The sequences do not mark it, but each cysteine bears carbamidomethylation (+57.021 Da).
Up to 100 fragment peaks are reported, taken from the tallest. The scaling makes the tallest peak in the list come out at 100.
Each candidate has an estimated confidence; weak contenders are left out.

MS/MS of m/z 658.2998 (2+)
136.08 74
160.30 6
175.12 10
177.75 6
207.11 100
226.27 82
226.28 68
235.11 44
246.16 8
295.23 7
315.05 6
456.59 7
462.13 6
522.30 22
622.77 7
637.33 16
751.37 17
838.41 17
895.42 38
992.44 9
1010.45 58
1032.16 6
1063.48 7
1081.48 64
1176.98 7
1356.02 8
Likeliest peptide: AYAN[+0.9840]GSNDYLAR
Chance of being right: 99%
Mods: deamidation on N4 | Chemical formula: C56H82N16O21 | Calculated mass: 1314.5840 Da | Precursor error: +0.8 ppm | Share of listed intensity explained: 70%
Peak annotations: 207.11 -> a2, 136.08 -> imm(Y), 1081.48 -> y10, 1010.45 -> y9, 235.11 -> b2, 895.42 -> y8, 522.30 -> y4, 751.37 -> y6, 838.41 -> y7, 637.33 -> y5, 175.12 -> y1, 992.44 -> y9-H2O, 246.16 -> y2, 1063.48 -> y10-H2O, 622.77 -> y11++

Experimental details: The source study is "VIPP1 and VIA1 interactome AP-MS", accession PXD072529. Organisms in this study: Synechocystis sp. PCC 6803 and Chlamydomonas reinhardtii. Experimental condition: extract: co-immunoprecipitation eluate, in-gel trypsin digest. Cleaved with trypsin. Method used for fragmentation: HCD.